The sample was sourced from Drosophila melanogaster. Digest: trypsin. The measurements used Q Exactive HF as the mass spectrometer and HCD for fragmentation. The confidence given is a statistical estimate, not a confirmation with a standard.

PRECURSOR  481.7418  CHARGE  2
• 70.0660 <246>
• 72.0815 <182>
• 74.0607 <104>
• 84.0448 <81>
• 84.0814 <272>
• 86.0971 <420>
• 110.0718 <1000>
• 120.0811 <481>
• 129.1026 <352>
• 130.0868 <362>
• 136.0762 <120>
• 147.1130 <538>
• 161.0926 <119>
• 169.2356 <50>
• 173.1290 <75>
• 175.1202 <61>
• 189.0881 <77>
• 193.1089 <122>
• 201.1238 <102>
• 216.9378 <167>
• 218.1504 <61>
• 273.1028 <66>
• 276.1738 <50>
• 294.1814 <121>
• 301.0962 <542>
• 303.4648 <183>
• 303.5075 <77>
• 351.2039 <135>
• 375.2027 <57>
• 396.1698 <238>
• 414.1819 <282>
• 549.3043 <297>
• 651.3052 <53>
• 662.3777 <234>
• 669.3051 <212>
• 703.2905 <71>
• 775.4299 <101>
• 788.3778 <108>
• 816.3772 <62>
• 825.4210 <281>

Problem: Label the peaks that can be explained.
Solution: immonium P 70.07, immonium T 74.06, immonium K-NH3 84.08, immonium L/I 86.10, immonium H 110.07, immonium F 120.08, y1-H2O 129.10, y1-NH3 130.09, y1 147.11, a2 273.10, y2-H2O 276.17, y2 294.18, b2 301.10, y3 351.20, b3-H2O 396.17, b3 414.18, y5 549.30, b6 669.31, a7 788.38, b7 816.38, y7 825.42

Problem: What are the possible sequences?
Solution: HM(diox)LPTGFK
Reliability: probable, 90%

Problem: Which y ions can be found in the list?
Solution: y1, y2, y3, y5 and y7.

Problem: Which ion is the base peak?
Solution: The annotation at m/z 110.0718 is immonium H, which stands for the immonium ion of histidine.